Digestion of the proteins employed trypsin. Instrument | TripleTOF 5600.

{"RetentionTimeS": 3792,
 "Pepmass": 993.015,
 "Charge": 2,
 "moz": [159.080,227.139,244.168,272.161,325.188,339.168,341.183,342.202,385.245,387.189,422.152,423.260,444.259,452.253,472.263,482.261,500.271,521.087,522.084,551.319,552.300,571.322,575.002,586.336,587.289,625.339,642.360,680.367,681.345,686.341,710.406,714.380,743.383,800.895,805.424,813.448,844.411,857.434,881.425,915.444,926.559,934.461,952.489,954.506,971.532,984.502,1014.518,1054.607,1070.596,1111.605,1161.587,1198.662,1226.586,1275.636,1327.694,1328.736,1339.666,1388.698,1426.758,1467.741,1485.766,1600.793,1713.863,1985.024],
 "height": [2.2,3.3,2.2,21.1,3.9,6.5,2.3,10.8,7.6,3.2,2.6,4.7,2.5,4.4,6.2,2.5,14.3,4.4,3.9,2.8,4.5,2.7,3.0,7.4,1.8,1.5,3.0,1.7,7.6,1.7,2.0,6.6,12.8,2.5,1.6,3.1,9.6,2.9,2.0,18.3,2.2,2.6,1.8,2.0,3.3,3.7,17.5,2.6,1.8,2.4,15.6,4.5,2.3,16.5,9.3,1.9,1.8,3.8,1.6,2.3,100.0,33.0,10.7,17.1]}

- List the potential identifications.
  {"SAILDPLNFVAYEEYLK": "99%"}

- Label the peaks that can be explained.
  159.080 is b2 | 244.168 is a3 | 272.161 is b3 | 325.188 is int. PLN | 342.202 is int. ILD | 385.245 is b4 | 422.152 is int. YEE | 423.260 is y3 | 472.263 is int. PLNF | 482.261 is b5-H2O | 500.271 is b5 | 552.300 is y4 | 571.322 is int. PLNFV | 642.360 is int. PLNFVA | 681.345 is y5 | 686.341 is y11-NH3++ | 710.406 is b7 | 743.383 is y12++ | 800.895 is y13++ | 844.411 is y6 | 857.434 is y14++ | 915.444 is y7 | 954.506 is b9-NH3 | 971.532 is b9 | 984.502 is prec-NH3++ | 1014.518 is y8 | 1070.596 is b10 | 1161.587 is y9 | 1275.636 is y10 | 1388.698 is y11 | 1467.741 is y12-H2O | 1485.766 is y12 | 1600.793 is y13 | 1713.863 is y14 | 1985.024 is prec

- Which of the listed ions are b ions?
  b2, b3, b4, b5, b7, b9 and b10.

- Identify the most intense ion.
  Assignment for m/z 1485.766: y12, i.e. the last 12 residues (PLNFVAYEEYLK), charge 1+.